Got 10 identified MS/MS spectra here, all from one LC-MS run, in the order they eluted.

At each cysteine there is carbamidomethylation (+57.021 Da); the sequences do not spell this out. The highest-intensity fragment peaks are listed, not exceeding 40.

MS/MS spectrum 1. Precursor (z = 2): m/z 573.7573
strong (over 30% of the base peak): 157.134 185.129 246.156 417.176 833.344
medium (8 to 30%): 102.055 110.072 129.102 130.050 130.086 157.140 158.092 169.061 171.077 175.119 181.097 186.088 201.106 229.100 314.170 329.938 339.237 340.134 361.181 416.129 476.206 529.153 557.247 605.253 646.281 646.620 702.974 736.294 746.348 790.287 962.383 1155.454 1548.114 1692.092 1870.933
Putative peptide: ALEPMEDDAR (prob. 99%)
Elemental formula: C46H75N13O19S; Mass error: -2.0 ppm; Matched intensity: 65%; Species: Brugia malayi; Observed mass: 1145.500 Da; Order not fixed by the main ion series: A1-L2
Labelled peaks:
ion	m/z
imm E	102.055
a2	157.134
y1-NH3	158.092
y1	175.119
b2	185.129
int(PM-CO)	201.106
int(PM)	229.100
y2	246.156
b3	314.170
y3	361.181
y7 2+	417.176
y4	476.206
y5	605.253
y6	736.294
y7	833.344
y8	962.383

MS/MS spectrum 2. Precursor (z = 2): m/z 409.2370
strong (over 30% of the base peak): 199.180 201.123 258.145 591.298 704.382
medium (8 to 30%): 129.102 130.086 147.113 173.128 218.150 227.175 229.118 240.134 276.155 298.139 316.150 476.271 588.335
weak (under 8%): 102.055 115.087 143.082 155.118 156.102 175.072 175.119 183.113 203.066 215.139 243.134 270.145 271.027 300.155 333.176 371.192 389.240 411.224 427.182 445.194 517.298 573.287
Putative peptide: LIDSIEK (prob. 95%)
Elemental formula: C36H64N8O13; Mass error: +0.2 ppm; Matched intensity: 88%; Observed mass: 816.459 Da; Order not fixed by the main ion series: none
Labelled peaks:
ion	m/z
imm E	102.055
y1-H2O	129.102
y1-NH3	130.086
y1	147.113
int(SI-CO)	173.128
int(DS-CO)	175.072
int(SI-H2O)	183.113
a2	199.180
int(SI)	201.123
int(DS)	203.066
int(IE-CO)	215.139
b2	227.175
int(ID)	229.118
int(IE)	243.134
y2-H2O	258.145
y2	276.155
int(IDS-H2O)	298.139
int(IDS)	316.150
y3	389.240
b4-H2O	411.224
int(DSIE)	445.194
y4	476.271
y5-H2O	573.287
y5	591.298
y6	704.382

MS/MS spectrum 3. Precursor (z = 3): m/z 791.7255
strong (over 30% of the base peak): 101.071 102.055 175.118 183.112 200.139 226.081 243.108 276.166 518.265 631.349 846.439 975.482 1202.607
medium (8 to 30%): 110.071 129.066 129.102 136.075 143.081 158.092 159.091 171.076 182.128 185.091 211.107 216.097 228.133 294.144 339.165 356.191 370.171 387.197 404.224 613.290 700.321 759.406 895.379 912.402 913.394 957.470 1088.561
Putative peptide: QVENQTETIQNLESQLNQTR (prob. 99%)
Elemental formula: C96H161N31O39; Mass error: -0.9 ppm; Matched intensity: 75%; Observed mass: 2372.155 Da; Order not fixed by the main ion series: Q1-V2, E3-T6, E7-Q10
Labelled peaks:
ion	m/z
a1	101.071
imm E	102.055
y1-NH3	158.092
y1	175.118
a2	200.139
b2-NH3	211.107
int(SQ)	216.097
b2	228.133
int(NQ)	243.108
y2	276.166
b3-H2O	339.165
int(IQN)	356.191
y3-NH3	387.197
y3	404.224
y4	518.265
y5	631.349
b6	700.321
y6	759.406
y7	846.439
b8-H2O	912.402
b8-NH3	913.394
y8-H2O	957.470
y8	975.482
y9	1088.561
y10	1202.607

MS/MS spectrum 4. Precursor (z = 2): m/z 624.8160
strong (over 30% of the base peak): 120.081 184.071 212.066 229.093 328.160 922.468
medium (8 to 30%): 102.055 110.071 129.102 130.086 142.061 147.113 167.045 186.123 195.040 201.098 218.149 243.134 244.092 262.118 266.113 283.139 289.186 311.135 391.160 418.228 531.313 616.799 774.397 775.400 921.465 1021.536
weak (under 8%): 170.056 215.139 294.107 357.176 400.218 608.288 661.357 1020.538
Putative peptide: NNVFNELEAAK (prob. 99%)
Elemental formula: C54H85N15O19; Mass error: +2.3 ppm; Matched intensity: 65%; Observed mass: 1247.617 Da; Order not fixed by the main ion series: N5-E6
Labelled peaks:
ion	m/z
imm E	102.055
imm F	120.081
y1-H2O	129.102
y1-NH3	130.086
y1	147.113
a2	201.098
b2-NH3	212.066
int(EL-CO)	215.139
y2	218.149
b2	229.093
int(EL)	243.134
int(NE)	244.092
int(FN)	262.118
y3	289.186
b3-NH3	311.135
b3	328.160
int(NEL)	357.176
int(FNE)	391.160
y4-H2O	400.218
y4	418.228
y5	531.313
y7	774.397
y8	921.465
y9	1020.538

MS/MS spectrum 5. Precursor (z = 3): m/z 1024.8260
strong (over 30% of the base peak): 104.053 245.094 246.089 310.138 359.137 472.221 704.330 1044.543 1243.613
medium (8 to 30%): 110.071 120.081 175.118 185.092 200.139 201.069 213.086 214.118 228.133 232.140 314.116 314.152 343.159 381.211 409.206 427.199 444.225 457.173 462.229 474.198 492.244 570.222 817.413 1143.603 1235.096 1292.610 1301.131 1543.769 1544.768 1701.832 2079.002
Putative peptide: [Acetyl]-AMNIDPPDVTFQASGGNATVNIINQTEGR (prob. 90%)
Elemental formula: C129H206N38O47S; Mass error: -1.8 ppm; Matched intensity: 88%; Species: Brugia malayi; Observed mass: 3071.456 Da; Order not fixed by the main ion series: A1-M2, P6-Q12, A13-S14, G15-T19, N21-I22, N24-Q25, T26-E27
Labelled peaks:
ion	m/z
imm M	104.053
imm F	120.081
y1	175.118
int(DP-CO)	185.092
int(NI-CO)	200.139
int(DP)	213.086
int(VN)	214.118
int(NI)	228.133
y2	232.140
b2	245.094
int(MN)	246.089
int(DPP)	310.138
int(NID)	343.159
b3	359.137
y7 2+	409.206
a4	444.225
y4	462.229
b4	472.221
int(MNID)	474.198
b5-NH3	570.222
y6	704.330
y7	817.413
y9	1044.543
y10	1143.603
y24-NH3 2+	1235.096
y24 2+	1243.613
y25-NH3 2+	1292.610
y25 2+	1301.131
y15	1543.769
y15 isotope	1544.768
y17	1701.832

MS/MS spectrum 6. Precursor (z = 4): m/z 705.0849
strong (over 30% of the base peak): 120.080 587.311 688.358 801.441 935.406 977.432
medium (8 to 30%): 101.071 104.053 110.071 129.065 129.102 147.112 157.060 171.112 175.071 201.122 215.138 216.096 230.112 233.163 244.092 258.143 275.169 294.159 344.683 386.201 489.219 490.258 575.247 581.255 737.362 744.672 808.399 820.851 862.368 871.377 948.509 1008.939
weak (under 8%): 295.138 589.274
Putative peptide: KREESTMDISSSSSDTQFITPSQQK (prob. 90%)
Elemental formula: C115H189N33O47S; Mass error: -1.0 ppm; Matched intensity: 88%; Observed mass: 2816.310 Da; Order not fixed by the main ion series: K1-D8, I9-S10, S11-D15, S22-Q23
Labelled peaks:
ion	m/z
imm Q	101.071
imm M	104.053
imm F	120.080
y1-H2O	129.102
y1	147.112
int(SS-H2O)	157.060
int(SS)	175.071
int(IS)	201.122
int(IT)	215.138
int(SQ)	216.096
int(TQ)	230.112
y2-NH3	258.143
y2	275.169
y5 2+	294.159
y6 2+	344.683
y3-NH3	386.201
b8 2+	489.219
y4	490.258
b16 3+	581.255
y5	587.311
b10 2+	589.274
y6	688.358
y7	801.441
b15 2+	820.851
b16-H2O 2+	862.368
b16 2+	871.377
b17 2+	935.406
y8	948.509
b8	977.432
b18 2+	1008.939

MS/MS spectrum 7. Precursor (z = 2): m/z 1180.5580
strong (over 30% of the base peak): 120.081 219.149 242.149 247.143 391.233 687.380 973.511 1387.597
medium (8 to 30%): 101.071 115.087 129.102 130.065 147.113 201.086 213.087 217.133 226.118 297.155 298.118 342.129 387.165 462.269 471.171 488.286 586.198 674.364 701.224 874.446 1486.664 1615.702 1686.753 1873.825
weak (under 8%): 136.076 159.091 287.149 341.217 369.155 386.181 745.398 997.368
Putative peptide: FVIQWAEVPDEEDDPQAPFK (prob. 99%)
Elemental formula: C109H154N24O35; Mass error: +0.3 ppm; Matched intensity: 90%; Species: Brugia malayi; Observed mass: 2359.101 Da; Order not fixed by the main ion series: F1-V2, I3-Q4, P9-D14, P15-Q16, P18-F19
Labelled peaks:
ion	m/z
imm Q	101.071
imm F	120.081
y1-H2O	129.102
y1	147.113
imm W	159.091
int(AE)	201.086
int(PD)	213.087
a2	219.149
int(PQ)	226.118
int(IQ)	242.149
b2	247.143
int(PQA)	297.155
int(VIQ)	341.217
int(PDE)	342.129
int(WAE-H2O)	369.155
int(QWA)	386.181
int(WAE)	387.165
y3	391.233
y4	462.269
int(PDEE)	471.171
b4	488.286
int(PDEED)	586.198
b5	674.364
y6	687.380
int(PDEEDD)	701.224
b6	745.398
b7	874.446
b8	973.511
y12	1387.597
y13	1486.664
y14	1615.702
y15	1686.753

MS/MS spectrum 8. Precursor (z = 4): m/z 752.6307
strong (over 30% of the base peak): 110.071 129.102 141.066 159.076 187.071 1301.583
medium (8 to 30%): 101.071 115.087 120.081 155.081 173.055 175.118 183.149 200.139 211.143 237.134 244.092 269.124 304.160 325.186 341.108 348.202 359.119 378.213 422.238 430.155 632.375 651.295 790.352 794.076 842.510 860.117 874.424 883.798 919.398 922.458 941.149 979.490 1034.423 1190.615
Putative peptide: ADGDAAKPPVQPIPLHVPGIDEVEEEER (prob. 90%)
Elemental formula: C131H207N35O46; Mass error: +0.1 ppm; Matched intensity: 79%; Observed mass: 3006.494 Da; Order not fixed by the main ion series: A1-D2, A6-V10, P12-I13, P14-V17, P18-I20, V23-E26
Labelled peaks:
ion	m/z
imm Q	101.071
imm H	110.071
int(PG)	155.081
a2	159.076
int(DG)	173.055
y1	175.118
int(PI-CO)	183.149
b2	187.071
int(AK)	200.139
int(PI)	211.143
int(HV)	237.134
b3	244.092
y2	304.160
int(PVQ)	325.186
b4-H2O	341.108
int(PLH)	348.202
b4	359.119
int(PPVQ)	422.238
b5	430.155
int(PPVQPI)	632.375
y11 2+	651.295
y6	790.352
y23 3+	860.117
y15 2+	874.424
y24 3+	883.798
y7	919.398
b10	922.458
y26 3+	941.149
y17 2+	979.490
y8	1034.423
y11	1301.583

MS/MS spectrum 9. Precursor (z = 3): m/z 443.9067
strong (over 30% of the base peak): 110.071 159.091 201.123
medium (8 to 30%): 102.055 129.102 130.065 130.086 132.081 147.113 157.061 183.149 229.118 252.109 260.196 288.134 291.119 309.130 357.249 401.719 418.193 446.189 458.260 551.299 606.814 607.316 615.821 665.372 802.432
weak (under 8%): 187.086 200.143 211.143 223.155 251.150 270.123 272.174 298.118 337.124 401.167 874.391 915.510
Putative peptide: VEWLHNGHPLK (prob. 99%)
Elemental formula: C62H92N18O15; Mass error: -0.5 ppm; Matched intensity: 82%; Species: Brugia malayi; Observed mass: 1328.698 Da; Order not fixed by the main ion series: N6-H8
Labelled peaks:
ion	m/z
imm E	102.055
imm H	110.071
y1-H2O	129.102
y1-NH3	130.086
y1	147.113
imm W	159.091
int(PL-CO)	183.149
a2	201.123
int(PL)	211.143
int(LH-CO)	223.155
b2	229.118
int(LH)	251.150
int(HN)	252.109
y2	260.196
int(HNG)	309.130
y3	357.249
y7 2+	401.719
int(HNGH)	446.189
y8 2+	458.260
y9 2+	551.299
y10-H2O 2+	606.814
y10-H2O 2+ isotope	607.316
y10 2+	615.821
y6	665.372
y7	802.432
y8	915.510

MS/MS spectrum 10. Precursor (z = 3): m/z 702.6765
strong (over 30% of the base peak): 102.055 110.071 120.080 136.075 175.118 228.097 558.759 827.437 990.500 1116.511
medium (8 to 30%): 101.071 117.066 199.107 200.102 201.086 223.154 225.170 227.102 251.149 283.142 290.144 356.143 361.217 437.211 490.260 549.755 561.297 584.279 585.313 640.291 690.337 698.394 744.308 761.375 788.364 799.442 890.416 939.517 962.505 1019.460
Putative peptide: RIWELEYPEEAEASLDR (prob. 99%)
Elemental formula: C93H140N24O32; Mass error: +0.5 ppm; Matched intensity: 71%; Species: Brugia malayi; Observed mass: 2105.008 Da; Order not fixed by the main ion series: R1-E4, S14-L15
Labelled peaks:
ion	m/z
imm E	102.055
imm Y	136.075
y1	175.118
int(PE-CO)	199.107
int(EA)	201.086
int(PE)	227.102
y2	290.144
int(PEE)	356.143
y4	490.260
y10-H2O 2+	549.755
y10 2+	558.759
y5	561.297
b4	585.313
y11 2+	640.291
y6	690.337
b5	698.394
y7	761.375
a6	799.442
b6	827.437
y8	890.416
a7	962.505
b7	990.500
y9	1019.460
y10	1116.511

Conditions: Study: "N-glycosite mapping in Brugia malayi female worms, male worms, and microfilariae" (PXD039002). Derived from Brugia malayi. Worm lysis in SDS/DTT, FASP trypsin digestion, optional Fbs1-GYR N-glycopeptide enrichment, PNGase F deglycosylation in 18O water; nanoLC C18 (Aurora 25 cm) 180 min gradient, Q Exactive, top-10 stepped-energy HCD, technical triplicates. Sample details: material: whole worms; time: adult male; treatment: PNGase F deglycosylation in 18O water; extract: total tryptic peptides (no enrichment). Digestion enzyme: trypsin. MS used: Q Exactive.